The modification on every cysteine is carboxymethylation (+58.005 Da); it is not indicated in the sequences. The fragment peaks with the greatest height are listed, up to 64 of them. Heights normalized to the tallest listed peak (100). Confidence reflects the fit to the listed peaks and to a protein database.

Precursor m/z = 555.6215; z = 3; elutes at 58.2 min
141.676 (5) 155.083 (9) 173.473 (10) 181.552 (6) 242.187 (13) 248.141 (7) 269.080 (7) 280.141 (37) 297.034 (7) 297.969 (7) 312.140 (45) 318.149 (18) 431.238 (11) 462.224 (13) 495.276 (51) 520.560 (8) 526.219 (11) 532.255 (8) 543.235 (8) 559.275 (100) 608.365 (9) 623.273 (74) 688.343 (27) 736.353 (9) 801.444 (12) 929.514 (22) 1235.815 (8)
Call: LKPGYLEQLPGM[+15.9949]M[+15.9949]R, probability 0.85
PTMs: oxidation on M12 and oxidation on M13
Formula: C73H121N19O21S2
Monoisotopic mass: 1663.8426 Da
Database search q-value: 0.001
Precursor neutral mass: 1663.843 Da
Assignments:
141.676 (5)[?] 155.083 (9)[?] 173.473 (10)[?] 181.552 (6)[?] 242.187 (13)[b_2] 248.141 (7)[?] 269.080 (7)[?] 280.141 (37)[y_5-CH4SO 2+] 297.034 (7)[?] 297.969 (7)[?] 312.140 (45)[y_5 2+] 318.149 (18)[PGY internal] 431.238 (11)[?] 462.224 (13)[?] 495.276 (51)[?] 520.560 (8)[?] 526.219 (11)[y_4] 532.255 (8)[?] 543.235 (8)[?] 559.275 (100)[?] 608.365 (9)[?] 623.273 (74)[y_5] 688.343 (27)[?] 736.353 (9)[y_6] 801.444 (12)[b_7] 929.514 (22)[b_8] 1235.815 (8)[?]

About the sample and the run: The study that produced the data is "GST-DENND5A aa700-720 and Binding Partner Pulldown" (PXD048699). The sample analysed here came from Rattus norvegicus. The digestion used trypsin. The data come from Orbitrap Fusion.